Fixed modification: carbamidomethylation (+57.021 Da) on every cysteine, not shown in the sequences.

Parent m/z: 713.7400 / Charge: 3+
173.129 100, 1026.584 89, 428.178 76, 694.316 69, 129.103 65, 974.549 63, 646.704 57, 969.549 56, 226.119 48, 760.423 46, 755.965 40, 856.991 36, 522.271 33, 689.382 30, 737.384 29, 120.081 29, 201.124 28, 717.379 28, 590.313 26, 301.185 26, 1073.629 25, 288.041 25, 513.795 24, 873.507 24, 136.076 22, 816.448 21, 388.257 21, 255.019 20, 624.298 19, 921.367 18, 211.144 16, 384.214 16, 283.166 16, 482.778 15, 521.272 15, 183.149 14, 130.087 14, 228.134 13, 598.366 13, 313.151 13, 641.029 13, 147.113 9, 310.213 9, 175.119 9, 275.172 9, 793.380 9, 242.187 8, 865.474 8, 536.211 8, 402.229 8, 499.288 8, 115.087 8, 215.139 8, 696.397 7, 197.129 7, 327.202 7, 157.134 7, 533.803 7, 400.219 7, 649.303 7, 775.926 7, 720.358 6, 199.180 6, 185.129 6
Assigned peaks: 147.113 y1+ | 275.172 y2+ | 388.257 y3+ | 590.313 y5+ | 689.382 y6+ | 760.423 y7+ | 873.507 y8+ | 974.549 y9+ | 1073.629 y10+ | 755.965 y14++ | 856.991 y16++ | 969.549 y18++ | 646.704 y18+++ | 201.124 b2+ | 129.103 y1-H2O+ | 130.087 y1-NH3+ | 173.129 a2+ | 310.213 int(PVL) | 313.151 int(PQS) | 428.178 int(PQSD) | 624.298 int(PQSDPV)
Top hit: SLPQSDPVLKVTLAVSDLQK as its M+1 isotope, probable
PTMs: none | Chemical formula: C95H164N24O31 | Monoisotopic mass: 2137.1994 Da | Share of listed intensity explained: 50% | Bond coverage: 12 of 19 | Protein: Glyoxalase domain-containing protein 4 (GLOD4, Q9HC38) | Species: Homo sapiens

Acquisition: The sample was prepared from Homo sapiens. Digestion enzyme: trypsin. The fragments were produced by HCD.